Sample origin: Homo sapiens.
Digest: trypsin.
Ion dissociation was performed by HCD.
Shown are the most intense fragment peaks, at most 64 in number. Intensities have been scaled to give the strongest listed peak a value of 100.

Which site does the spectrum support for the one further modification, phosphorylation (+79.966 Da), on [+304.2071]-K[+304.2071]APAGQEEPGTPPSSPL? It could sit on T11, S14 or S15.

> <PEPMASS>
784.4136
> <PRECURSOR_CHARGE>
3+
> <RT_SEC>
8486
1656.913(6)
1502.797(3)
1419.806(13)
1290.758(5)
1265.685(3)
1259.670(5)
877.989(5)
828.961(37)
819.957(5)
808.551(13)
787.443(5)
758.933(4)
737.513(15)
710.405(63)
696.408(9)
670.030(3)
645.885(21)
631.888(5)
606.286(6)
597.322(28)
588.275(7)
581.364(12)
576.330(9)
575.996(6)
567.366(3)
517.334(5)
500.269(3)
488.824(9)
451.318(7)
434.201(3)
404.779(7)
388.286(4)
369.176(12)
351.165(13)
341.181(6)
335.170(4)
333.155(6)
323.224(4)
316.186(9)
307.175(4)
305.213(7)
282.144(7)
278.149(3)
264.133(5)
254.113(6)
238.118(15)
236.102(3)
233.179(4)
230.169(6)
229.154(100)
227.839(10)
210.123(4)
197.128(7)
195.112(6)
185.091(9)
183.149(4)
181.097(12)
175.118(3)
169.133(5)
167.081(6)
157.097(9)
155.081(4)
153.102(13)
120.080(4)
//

For y5 at 500.269 and y6 at 597.322, T11 gives a match and placement on S14 gives none. When tested against y3 at 316.186, y5 at 500.269 and y6 at 597.322, the placement at T11 holds and the placement at S15 does not. The answer is T11, corresponding to [+304.2071]-K[+304.2071]APAGQEEPGT[+79.9663]PPSSPL.

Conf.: good
Assigned peaks:
y2: 229.154
y3: 316.186
y5: 500.269
y6: 597.322
b1: 737.513
b2: 808.551
b2^2: 404.779
b4^2: 488.824
b5^2: 517.334
b6^2: 581.364
b7: 1290.758
b7^2: 645.885
b8: 1419.806
b8^2: 710.405
b9^2: 758.933
b10^2: 787.443
b11-H3PO4: 1656.913
b11-H3PO4^2: 828.961
internal-PG: 155.081
internal-PS-CO: 157.097
internal-PS-H2O: 167.081
internal-PS: 185.091
internal-PP: 195.112
internal-PPS-H2O: 264.133
internal-PPS: 282.144
internal-PPSS: 369.176
tag ion: 305.213